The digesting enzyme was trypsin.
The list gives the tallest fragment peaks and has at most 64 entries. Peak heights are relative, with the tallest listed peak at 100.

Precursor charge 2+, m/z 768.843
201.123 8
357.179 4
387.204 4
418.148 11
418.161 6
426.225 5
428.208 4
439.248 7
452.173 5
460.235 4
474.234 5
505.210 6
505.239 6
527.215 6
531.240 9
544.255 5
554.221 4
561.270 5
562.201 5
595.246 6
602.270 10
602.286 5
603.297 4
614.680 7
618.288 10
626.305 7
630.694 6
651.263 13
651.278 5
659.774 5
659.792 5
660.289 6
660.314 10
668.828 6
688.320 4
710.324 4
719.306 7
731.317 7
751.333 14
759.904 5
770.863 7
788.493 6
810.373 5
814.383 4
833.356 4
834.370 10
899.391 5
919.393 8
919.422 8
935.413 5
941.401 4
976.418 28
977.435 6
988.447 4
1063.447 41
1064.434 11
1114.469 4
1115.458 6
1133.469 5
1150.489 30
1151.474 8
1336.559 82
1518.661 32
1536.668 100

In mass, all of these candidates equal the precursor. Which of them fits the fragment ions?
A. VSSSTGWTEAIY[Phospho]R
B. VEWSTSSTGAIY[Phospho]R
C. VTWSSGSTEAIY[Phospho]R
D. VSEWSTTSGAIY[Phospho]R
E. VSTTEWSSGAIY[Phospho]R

C, that is, VTWSSGSTEAIY[Phospho]R. Tally of matched b and y ions: 6 for A, 5 for B, 16 for C, 5 for D and 6 for E.

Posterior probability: 0.99
Peaks accounted for: b2 at 201.123 | b3 at 387.204 | y2 at 418.148 | b4 at 474.234 | y3 at 531.240 | b5 at 561.270 | y4 at 602.270 | b6 at 618.288 | y11-18^2 at 659.774 | y12^2 at 719.306 | y5 at 731.317 | y7 at 919.393 | b9 at 935.413 | y8 at 976.418 | b10-18 at 988.447 | y9 at 1063.447 | y10 at 1150.489 | y11 at 1336.559 | prec at 1536.668